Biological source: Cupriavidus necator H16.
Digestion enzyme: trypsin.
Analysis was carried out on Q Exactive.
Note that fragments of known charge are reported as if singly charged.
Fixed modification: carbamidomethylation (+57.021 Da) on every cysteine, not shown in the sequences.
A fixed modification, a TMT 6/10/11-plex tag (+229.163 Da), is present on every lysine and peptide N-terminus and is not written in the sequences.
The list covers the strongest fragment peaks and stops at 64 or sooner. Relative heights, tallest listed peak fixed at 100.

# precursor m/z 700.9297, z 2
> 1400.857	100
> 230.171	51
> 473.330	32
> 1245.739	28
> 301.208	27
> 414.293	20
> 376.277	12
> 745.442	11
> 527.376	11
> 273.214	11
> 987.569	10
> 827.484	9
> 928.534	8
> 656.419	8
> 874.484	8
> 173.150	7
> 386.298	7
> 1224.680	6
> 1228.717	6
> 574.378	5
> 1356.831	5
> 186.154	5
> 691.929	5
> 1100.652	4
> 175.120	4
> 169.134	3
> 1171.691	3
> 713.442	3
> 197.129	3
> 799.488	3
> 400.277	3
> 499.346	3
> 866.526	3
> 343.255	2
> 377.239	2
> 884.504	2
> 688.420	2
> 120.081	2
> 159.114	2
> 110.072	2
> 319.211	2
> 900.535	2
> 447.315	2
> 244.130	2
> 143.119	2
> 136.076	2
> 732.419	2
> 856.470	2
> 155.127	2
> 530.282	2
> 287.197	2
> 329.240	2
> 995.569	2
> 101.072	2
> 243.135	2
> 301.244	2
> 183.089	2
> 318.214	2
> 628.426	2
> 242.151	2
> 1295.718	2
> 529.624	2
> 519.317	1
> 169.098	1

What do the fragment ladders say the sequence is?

At charge 2+, a precursor m/z of 700.9297 gives a neutral mass of 1399.845 Da.

y-ion ladder, read starting at the C-terminus, from H2O plus a proton (19.018):
y1 376.277: +357.259 = K(+229.16)
y2 473.330: +97.053 = P
y3 574.378: +101.048 = T
y4 688.420: +114.042 = N
y5 745.442: +57.022 = G
y6 874.484: +129.042 = E
y7 987.569: +113.085 = L/I
y8 1100.652: +113.083 = L/I
Gap between the last y ion and the whole peptide (MH+): 300.20 = A with the terminal +229.16

b-ion ladder, read starting at the N-terminus, from a single proton (1.007):
b1 301.208: +300.201 = A with the terminal +229.16
b2 414.293: +113.085 = L/I
b3 527.376: +113.083 = L/I
b4 656.419: +129.043 = E
b5 713.442: +57.023 = G
b6 827.484: +114.042 = N
b7 928.534: +101.050 = T
MH+ less water exceeds the last b ion by 454.31, corresponding to a gap (could be K(+229.16) + P, in either order)

The peptide assignment is AILEGNTPK, for which the calculated mass is 1399.844 Da. The masses do not tell L from I, so that choice is not read from the ladders.

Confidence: very high
Interpreted peaks:
1400.857	p
230.171	intact tag
473.330	y2
301.208	b1
414.293	b2
376.277	y1
745.442	y5
527.376	b3
273.214	a1
987.569	y7
827.484	b6
928.534	b7
656.419	b4
874.484	y6
386.298	a2
574.378	y3
691.929	p-H2O²⁺
1100.652	y8
713.442	b5
799.488	a6
688.420	y4
900.535	a7
856.470	y6-H2O
243.135	internal-LE
628.426	a4